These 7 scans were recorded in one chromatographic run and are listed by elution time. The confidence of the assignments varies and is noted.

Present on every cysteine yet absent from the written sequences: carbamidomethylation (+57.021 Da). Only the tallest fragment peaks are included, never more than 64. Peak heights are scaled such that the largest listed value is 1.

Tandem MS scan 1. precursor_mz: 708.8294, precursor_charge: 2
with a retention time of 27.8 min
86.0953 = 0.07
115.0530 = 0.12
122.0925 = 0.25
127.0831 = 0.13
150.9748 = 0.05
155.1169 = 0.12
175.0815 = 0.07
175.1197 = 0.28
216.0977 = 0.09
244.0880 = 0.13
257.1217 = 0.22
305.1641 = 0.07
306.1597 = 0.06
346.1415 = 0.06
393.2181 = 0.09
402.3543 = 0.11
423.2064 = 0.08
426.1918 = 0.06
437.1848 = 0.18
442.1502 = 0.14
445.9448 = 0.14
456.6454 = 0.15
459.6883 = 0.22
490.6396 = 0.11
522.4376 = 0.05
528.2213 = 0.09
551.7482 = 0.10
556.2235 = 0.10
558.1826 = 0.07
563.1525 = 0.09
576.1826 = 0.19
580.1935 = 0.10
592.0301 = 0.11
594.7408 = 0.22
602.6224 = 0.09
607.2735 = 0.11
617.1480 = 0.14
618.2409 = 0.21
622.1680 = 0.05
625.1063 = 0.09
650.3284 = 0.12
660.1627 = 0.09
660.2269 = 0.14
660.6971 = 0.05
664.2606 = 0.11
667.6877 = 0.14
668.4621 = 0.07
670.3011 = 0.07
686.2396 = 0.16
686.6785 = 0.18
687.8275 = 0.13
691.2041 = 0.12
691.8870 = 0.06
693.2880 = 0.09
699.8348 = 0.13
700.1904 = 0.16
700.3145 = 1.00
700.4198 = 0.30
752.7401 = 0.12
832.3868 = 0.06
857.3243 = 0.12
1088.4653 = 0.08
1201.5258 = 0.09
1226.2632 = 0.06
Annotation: L/I immonium (86.0953) | y1 (175.1197) | b2 (216.0977) | y2-NH3 (305.1641) | y3 (393.2181) | b4-H2O (426.1918) | b5-NH3 (556.2235) | y6 (650.3284) | b6-NH3 (693.2880) | precursor-H2O++ (699.8348) | precursor-NH3++ (700.3145) | y10 (1088.4653)
Best hit: QSIDEHGEGAAFR [very likely]
Mods: none
Share of listed intensity explained: 26%
From protein: DUF4872 domain-containing protein (HFX_6060, I3RAC7)
Species: Haloferax mediterranei
Measured neutral mass: 1415.644 Da
Order not fixed by the main ion series: Q1-S2, D4-G7, E8-A10, A11-F12

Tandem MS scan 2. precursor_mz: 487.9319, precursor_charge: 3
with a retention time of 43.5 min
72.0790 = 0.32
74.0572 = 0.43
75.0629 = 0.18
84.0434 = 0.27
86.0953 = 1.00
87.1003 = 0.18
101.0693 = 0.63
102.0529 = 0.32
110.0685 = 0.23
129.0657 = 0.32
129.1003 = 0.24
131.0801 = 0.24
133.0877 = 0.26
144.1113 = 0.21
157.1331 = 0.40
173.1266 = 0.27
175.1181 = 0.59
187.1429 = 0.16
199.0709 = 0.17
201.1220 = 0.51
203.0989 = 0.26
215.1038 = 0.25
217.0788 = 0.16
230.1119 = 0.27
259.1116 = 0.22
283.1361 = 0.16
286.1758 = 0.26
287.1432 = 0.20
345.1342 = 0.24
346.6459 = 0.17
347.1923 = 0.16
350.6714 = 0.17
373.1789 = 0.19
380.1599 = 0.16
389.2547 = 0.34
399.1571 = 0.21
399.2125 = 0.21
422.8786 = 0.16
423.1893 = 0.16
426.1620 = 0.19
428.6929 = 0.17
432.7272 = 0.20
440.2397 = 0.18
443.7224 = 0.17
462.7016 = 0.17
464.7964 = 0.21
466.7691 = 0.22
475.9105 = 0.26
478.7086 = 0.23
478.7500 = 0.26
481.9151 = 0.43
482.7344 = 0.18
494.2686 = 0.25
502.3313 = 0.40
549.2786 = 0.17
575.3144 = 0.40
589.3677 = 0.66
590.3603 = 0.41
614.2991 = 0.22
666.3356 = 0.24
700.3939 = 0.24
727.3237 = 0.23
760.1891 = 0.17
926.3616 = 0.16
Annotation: E-H2O immonium (84.0434) | L/I immonium (86.0953) | Q immonium (101.0693) | E immonium (102.0529) | a2 (173.1266) | y1 (175.1181) | b2 (201.1220) | y5-H2O++ (286.1758) | precursor-H2O+++ (481.9151) | y4 (502.3313) | y5 (589.3677) | y6-NH3 (700.3939) | b7-H2O (727.3237)
Best hit: LSEQEGTQSLTLR [very likely]
Mods: none
Share of listed intensity explained: 34%
From protein: Sulfite exporter TauE/SafE family protein (HFX_0940, I3R349)
Species: Haloferax mediterranei
Measured neutral mass: 1460.774 Da
Order not fixed by the main ion series: L1-S2, E3-Q8, L10-L12

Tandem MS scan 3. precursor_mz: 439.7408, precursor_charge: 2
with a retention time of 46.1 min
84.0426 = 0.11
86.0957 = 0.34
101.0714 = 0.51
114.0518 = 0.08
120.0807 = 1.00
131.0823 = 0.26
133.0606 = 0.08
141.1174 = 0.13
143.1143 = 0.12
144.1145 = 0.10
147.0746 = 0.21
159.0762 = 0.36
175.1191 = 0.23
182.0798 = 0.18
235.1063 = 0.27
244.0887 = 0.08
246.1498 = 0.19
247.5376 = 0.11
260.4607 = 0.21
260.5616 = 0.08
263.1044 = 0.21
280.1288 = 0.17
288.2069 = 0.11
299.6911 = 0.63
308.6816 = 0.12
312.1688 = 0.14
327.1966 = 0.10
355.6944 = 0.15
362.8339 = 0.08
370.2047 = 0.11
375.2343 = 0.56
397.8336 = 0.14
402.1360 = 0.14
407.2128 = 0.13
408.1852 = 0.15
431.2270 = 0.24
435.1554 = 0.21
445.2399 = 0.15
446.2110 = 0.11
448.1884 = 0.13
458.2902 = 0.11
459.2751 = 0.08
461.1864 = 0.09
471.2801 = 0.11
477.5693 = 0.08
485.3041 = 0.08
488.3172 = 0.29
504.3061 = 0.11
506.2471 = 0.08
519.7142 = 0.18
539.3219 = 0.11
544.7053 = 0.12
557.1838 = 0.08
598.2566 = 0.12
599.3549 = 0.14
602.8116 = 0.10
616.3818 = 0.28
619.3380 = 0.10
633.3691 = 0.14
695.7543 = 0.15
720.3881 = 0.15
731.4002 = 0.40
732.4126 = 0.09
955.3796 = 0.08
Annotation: L/I immonium (86.0957) | Q immonium (101.0714) | F immonium (120.0807) | y1 (175.1191) | a2 (235.1063) | b2 (263.1044) | y2 (288.2069) | y5-H2O++ (299.6911) | y3 (375.2343) | precursor-NH3++ (431.2270) | y4 (488.3172) | y5-NH3 (599.3549) | y5 (616.3818) | y6 (731.4002)
Best hit: FDQLSLR [near certain]
Mods: none
Share of listed intensity explained: 44%
From protein: Hydantoinase B/oxoprolinase family protein (hyuB, I3R9W5)
Species: Haloferax mediterranei
Measured neutral mass: 877.467 Da
Order not fixed by the main ion series: none

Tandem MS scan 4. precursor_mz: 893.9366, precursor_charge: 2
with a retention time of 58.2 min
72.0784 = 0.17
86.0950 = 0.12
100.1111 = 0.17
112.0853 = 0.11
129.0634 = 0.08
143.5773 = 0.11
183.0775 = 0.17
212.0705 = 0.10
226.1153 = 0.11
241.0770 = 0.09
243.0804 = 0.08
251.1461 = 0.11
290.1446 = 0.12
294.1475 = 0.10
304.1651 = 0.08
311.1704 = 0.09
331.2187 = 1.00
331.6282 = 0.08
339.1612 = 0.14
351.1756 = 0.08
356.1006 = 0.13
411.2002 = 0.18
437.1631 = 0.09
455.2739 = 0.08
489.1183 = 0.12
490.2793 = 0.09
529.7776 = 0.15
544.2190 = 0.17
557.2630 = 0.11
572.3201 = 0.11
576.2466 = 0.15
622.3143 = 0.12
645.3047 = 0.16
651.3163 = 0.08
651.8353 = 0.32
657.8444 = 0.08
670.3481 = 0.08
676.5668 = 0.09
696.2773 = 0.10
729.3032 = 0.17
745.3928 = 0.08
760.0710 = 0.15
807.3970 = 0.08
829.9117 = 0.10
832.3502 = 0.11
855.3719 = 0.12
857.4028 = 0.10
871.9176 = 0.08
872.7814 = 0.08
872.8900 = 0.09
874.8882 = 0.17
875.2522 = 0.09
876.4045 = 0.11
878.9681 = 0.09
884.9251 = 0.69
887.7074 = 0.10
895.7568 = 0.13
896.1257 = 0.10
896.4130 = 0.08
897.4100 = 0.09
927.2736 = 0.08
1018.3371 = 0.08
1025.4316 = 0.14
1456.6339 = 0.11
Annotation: V immonium (72.0784) | L/I immonium (86.0950) | R-NH3 immonium (112.0853) | b2-NH3 (241.0770) | y2 (331.2187) | b3-H2O (339.1612) | y9++ (529.7776) | y11++ (651.3163) | b6 (729.3032) | y6 (745.3928) | y7-NH3 (857.4028) | precursor-H2O++ (884.9251) | b9-NH3 (1025.4316) | b13 (1456.6339)
Best hit: EQVENELAELEGDRR [very likely]
Mods: none
Share of listed intensity explained: 36%
From protein: A-type ATP synthase subunit E (atpE, I3R1C8)
Species: Haloferax mediterranei
Measured neutral mass: 1785.859 Da
Order not fixed by the main ion series: E1-E4, N5-E6, L7-E9, L10-D13

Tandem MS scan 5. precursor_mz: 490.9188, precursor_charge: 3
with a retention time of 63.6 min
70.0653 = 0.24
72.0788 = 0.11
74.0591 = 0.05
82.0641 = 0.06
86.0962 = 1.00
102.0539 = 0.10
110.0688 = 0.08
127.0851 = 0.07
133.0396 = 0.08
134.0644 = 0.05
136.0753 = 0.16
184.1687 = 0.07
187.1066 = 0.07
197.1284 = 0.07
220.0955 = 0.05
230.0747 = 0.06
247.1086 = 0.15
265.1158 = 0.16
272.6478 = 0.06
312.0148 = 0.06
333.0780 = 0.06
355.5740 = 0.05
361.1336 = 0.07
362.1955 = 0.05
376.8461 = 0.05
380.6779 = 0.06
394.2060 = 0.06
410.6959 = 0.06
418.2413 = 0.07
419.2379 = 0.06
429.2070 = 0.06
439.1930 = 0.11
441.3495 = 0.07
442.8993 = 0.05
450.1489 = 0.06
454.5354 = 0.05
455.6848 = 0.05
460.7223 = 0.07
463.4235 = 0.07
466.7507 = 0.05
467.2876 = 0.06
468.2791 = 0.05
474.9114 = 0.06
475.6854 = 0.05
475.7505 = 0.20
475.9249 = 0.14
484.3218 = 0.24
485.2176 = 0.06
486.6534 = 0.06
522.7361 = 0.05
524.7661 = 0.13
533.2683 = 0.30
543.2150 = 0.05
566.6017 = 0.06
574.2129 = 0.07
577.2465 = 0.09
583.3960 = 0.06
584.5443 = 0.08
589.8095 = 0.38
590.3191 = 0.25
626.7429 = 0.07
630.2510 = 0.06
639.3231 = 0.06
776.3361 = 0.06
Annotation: P immonium (70.0653) | V immonium (72.0788) | L/I immonium (86.0962) | a1 (102.0539) | H immonium (110.0688) | Y immonium (136.0753) | internal VP (197.1284) | a2 (265.1158) | y7++ (418.2413) | y8-H2O++ (466.7507) | y8++ (475.7505) | y4 (484.3218) | y9++ (533.2683) | y5 (583.3960) | y10++ (589.8095)
Best hit: EYLDDHDVPVRL [very likely]
Mods: none
Share of listed intensity explained: 49%
From protein: Imidazole glycerol phosphate synthase subunit HisF (hisF, I3R3E8)
Species: Haloferax mediterranei
Measured neutral mass: 1469.735 Da
Order not fixed by the main ion series: E1-Y2, H6-D7, P9-L12

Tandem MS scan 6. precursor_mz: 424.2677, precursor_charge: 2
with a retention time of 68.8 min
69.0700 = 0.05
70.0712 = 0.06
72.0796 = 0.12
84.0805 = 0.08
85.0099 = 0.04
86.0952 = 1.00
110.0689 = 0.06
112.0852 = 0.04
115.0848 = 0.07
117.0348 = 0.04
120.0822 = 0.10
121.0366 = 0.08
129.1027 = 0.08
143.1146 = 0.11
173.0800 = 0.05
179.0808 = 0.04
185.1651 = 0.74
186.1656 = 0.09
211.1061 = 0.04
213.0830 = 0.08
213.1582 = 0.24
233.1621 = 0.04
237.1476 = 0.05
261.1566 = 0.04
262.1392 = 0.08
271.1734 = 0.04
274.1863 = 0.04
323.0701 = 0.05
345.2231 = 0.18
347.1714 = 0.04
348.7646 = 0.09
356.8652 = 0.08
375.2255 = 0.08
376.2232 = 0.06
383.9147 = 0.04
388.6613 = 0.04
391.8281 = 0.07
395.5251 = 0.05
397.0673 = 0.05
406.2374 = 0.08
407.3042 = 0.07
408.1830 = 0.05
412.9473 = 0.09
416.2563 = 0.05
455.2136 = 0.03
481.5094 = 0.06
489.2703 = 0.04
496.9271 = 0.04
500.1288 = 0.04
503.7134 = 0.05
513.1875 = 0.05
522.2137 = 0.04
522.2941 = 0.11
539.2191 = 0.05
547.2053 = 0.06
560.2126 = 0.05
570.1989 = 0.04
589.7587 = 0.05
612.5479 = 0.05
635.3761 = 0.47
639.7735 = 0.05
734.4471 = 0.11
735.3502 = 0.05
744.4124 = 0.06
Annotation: V immonium (72.0796) | K-NH3 immonium (84.0805) | L/I immonium (86.0952) | F immonium (120.0822) | y1-H2O (129.1027) | a2 (185.1651) | b2 (213.1582) | y2 (262.1392) | y3 (375.2255) | internal LFLD (489.2703) | y4 (522.2941) | y5 (635.3761) | y6 (734.4471)
Best hit: IVLFLDK [near certain]
Mods: none
Share of listed intensity explained: 53%
From protein: MarR family transcriptional regulator (HFX_4114, I3R995)
Species: Haloferax mediterranei
Measured neutral mass: 846.521 Da
Order not fixed by the main ion series: D6-K7

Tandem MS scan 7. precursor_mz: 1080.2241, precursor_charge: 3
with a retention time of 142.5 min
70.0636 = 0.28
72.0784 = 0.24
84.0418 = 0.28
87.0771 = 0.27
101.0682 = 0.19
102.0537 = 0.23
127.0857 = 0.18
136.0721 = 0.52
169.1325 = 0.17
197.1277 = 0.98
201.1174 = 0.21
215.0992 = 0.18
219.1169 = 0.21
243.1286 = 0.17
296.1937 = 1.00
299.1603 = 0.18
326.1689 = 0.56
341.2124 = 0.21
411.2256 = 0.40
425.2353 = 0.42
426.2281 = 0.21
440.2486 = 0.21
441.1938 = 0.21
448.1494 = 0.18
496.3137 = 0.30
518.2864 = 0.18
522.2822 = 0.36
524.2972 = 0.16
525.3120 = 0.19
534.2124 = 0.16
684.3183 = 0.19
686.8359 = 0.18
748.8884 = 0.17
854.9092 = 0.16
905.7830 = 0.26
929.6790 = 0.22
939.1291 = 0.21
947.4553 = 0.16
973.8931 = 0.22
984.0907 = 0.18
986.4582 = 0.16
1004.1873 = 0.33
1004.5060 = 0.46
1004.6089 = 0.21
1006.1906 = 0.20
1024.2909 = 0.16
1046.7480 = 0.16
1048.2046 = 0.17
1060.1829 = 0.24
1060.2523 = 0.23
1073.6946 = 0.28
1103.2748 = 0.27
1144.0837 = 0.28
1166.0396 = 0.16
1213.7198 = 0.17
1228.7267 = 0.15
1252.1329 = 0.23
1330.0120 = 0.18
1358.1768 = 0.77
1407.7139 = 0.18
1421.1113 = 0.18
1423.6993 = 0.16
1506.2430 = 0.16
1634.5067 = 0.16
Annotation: P immonium (70.0636) | V immonium (72.0784) | E immonium (102.0537) | b3 (326.1689) | b4 (425.2353) | y3 (426.2281) | y4-NH3 (522.2822) | y27+++ (1004.1873) | y22++ (1252.1329) | y24++ (1358.1768) | y25++ (1407.7139)
Best hit: DIPVVPDILANAGGVTVSYFEWLQDLNHR [toss-up]
Measured neutral mass: 3237.650 Da

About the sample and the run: The sample is from Haloferax mediterranei ATCC 33500. Sample details: strain: R-4 (ATCC 33500); material: membrane fraction (detergent micelles); genotype: wild type; treatment: anaerobic with 50 mM nitrate (denitrifying); time: 6 days anaerobic incubation; medium: 20% salt water with 0.5% yeast extract; extract: Triton X-100 solubilised membrane proteins; method: reversed-phase peptide LC, positive ESI QTOF, Auto MS/MS. The protein sample was treated with trypsin for digestion. Acquired with CID fragmentation.